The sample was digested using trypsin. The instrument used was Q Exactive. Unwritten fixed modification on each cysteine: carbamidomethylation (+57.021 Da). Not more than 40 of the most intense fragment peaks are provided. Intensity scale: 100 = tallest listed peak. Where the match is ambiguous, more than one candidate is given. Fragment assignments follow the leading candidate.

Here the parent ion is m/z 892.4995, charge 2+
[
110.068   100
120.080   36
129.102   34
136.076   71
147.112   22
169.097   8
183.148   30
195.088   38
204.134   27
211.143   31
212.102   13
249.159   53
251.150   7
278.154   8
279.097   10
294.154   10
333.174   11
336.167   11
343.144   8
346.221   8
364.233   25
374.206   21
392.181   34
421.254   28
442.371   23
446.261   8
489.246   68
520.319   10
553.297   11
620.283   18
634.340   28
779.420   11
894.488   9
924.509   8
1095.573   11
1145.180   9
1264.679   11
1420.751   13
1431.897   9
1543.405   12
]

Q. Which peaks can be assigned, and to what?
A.
m/z 147.112: y1
m/z 204.134: y2
m/z 333.174: y3
m/z 446.261: y4
m/z 634.340: y6
m/z 894.488: y8
m/z 1264.679: y12
m/z 1420.751: y14
m/z 779.420: y15 2+
m/z 364.233: b3
m/z 421.254: b4
m/z 520.319: b5
m/z 129.102: y1-H2O
m/z 346.221: b3-H2O
m/z 294.154: int(HGV)
m/z 110.068: imm(H)
m/z 120.080: imm(F)

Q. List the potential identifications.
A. IIHGVGALEFLSTLEGK
Match confidence: very strong, 99%
Close rivals: none found

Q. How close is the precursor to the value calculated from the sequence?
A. Against the calculated m/z of 892.5013, the error is -2.0 ppm.

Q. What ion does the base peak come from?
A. The identity of the m/z 110.068 peak is imm(H): the immonium ion of histidine.

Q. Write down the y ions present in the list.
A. y1, y2, y3, y4, y6, y8, y12, y14 and y15.